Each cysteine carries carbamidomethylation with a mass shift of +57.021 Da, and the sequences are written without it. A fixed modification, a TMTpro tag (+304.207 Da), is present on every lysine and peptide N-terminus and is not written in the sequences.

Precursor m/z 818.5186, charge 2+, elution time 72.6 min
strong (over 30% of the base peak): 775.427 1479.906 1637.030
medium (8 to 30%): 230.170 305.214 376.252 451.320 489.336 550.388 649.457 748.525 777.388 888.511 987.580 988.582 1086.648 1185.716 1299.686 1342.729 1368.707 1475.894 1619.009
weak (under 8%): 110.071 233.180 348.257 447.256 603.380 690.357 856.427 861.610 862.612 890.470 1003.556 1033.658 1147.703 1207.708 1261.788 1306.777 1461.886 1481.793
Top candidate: ALNGDLVVVK
Posterior probability: 0.99
Modified residues: only the fixed ones | Molecular formula: C62[13C]14H132N14[15N]4O20 | Precursor mass error: +0.6 ppm | Intensity explained: 44% | Species: Rattus norvegicus | Stretches of unproven order: G4-D5
Matched peaks:
m/z 451.320: y1
m/z 550.388: y2
m/z 649.457: y3
m/z 748.525: y4
m/z 861.610: y5
m/z 1033.658: y7
m/z 1147.703: y8
m/z 376.252: b1
m/z 489.336: b2
m/z 603.380: b3
m/z 775.427: b5
m/z 888.511: b6
m/z 987.580: b7
m/z 1086.648: b8
m/z 1185.716: b9
m/z 348.257: a1
m/z 305.214: tag ion

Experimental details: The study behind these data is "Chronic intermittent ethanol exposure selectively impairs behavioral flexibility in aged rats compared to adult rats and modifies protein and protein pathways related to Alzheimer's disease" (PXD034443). Source organism: Rattus norvegicus. Experimental condition: material: hippocampus; time: aged (70 weeks old at start); tmt mix: ethanol gavage and water gavage rats; fraction: 9. Protease used: trypsin. Measurements were performed with Q Exactive HF as the instrument.